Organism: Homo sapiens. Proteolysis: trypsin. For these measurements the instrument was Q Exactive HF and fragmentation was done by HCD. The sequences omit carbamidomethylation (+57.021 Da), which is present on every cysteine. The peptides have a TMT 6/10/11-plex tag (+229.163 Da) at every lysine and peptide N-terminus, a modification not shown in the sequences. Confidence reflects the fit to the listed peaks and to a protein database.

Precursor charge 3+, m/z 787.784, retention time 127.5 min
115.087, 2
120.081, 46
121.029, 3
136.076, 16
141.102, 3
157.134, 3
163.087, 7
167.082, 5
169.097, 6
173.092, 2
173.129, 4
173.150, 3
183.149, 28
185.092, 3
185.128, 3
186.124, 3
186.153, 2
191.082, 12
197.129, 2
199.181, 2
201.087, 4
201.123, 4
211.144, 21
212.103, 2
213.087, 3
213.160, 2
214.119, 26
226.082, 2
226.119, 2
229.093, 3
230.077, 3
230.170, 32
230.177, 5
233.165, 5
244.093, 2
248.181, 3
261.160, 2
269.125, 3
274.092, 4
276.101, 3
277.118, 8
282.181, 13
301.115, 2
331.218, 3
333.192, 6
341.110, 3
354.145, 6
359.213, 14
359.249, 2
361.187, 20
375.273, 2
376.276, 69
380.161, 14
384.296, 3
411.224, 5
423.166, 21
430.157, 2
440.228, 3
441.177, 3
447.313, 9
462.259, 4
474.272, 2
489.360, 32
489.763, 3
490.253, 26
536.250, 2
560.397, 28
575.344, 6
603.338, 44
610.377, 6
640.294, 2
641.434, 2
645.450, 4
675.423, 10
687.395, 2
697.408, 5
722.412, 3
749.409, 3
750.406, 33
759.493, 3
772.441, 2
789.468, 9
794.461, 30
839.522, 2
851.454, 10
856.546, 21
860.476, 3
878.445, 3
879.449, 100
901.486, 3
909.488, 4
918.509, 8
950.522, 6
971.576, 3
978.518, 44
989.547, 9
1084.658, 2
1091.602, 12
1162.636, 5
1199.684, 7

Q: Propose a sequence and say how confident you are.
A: EMIFEVLAPLAENDAIK (90%)

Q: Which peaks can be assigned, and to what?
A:
376.276  y1
489.360  y2
560.397  y3
675.423  y4
789.468  y5
918.509  y6
989.547  y7
1199.684  y9
359.213  b1
490.253  b2
603.338  b3
750.406  b4
879.449  b5
978.518  b6
1091.602  b7
1162.636  b8
359.249  y1-NH3
772.441  y5-NH3
901.486  y6-NH3
331.218  a1
462.259  a2
575.344  a3
722.412  a4
851.454  a5
950.522  a6
141.102  internal-AP-CO
157.134  internal-LA-CO
169.097  internal-AP
173.092  internal-AE-CO
183.149  internal-PL-CO
185.128  internal-LA
201.087  internal-AE
211.144  internal-PL
213.160  internal-VL
226.082  internal-EN-H2O
230.077  internal-ND
233.165  internal-IF-CO
244.093  internal-EN
261.160  internal-IF
277.118  internal-FE
282.181  internal-LAP
301.115  internal-NDA
411.224  internal-PLAE
430.157  internal-AEND
640.294  internal-PLAEND
120.081  imm(F)
230.170  tag ion

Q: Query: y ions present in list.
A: y1, y2, y3, y4, y5, y6, y7 and y9.

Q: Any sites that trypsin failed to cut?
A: None present.